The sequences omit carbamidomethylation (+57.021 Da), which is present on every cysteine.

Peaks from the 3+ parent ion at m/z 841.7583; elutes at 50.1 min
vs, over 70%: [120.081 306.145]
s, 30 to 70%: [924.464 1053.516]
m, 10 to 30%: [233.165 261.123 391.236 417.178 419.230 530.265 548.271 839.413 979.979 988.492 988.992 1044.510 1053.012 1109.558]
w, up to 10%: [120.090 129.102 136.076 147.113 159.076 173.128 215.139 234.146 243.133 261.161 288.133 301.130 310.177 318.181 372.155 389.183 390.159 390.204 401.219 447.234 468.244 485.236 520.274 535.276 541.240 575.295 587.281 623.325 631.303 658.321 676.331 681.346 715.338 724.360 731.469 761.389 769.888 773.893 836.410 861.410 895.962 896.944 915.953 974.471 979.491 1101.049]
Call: TGFLEQGLMVSDTNRLWQHYK
Match confidence: 90%
Competing matches: none close
Precursor mass error: +6.1 ppm; Matched intensity: 87%; Backbone bonds with an ion: 14 of 20; Protein match: Cyclic nucleotide-gated channel alpha-3 (CNGA3, Q16281); Species: Homo sapiens; Residues whose order the peaks leave open: T1-G2, S11-D12, T13-W17
Assigned peaks: 147.113 [y1] | 310.177 [y2] | 447.234 [y3] | 575.295 [y4] | 623.325 [y9++] | 724.360 [y11++] | 773.893 [y12++] | 839.413 [y13++] | 895.962 [y14++] | 924.464 [y15++] | 988.492 [y16++] | 1053.012 [y17++] | 1109.558 [y18++] | 159.076 [b2] | 306.145 [b3] | 419.230 [b4] | 548.271 [b5] | 676.331 [b6] | 129.102 [y1-H2O] | 915.953 [y15-NH3++] | 979.491 [y16-H2O++] | 979.979 [y16-NH3++] | 1044.510 [y17-NH3++] | 1101.049 [y18-NH3++] | 288.133 [b3-H2O] | 401.219 [b4-H2O] | 530.265 [b5-H2O] | 658.321 [b6-H2O] | 715.338 [b7-H2O] | 391.236 [a4] | 520.274 [a5] | 215.139 [int(LE-CO)] | 233.165 [int(FL-CO)] | 243.133 [int(LE)] | 261.161 [int(FL)] | 301.130 [int(HY)] | 318.181 [int(GFL)] | 390.204 [int(FLE)] | 120.081 [immonium F] | 136.076 [immonium Y] | 988.992 [y16++ 13C] | 1053.516 [y17++ 13C]

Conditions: Origin (species): Homo sapiens. Digestion: trypsin. Fragmented by HCD.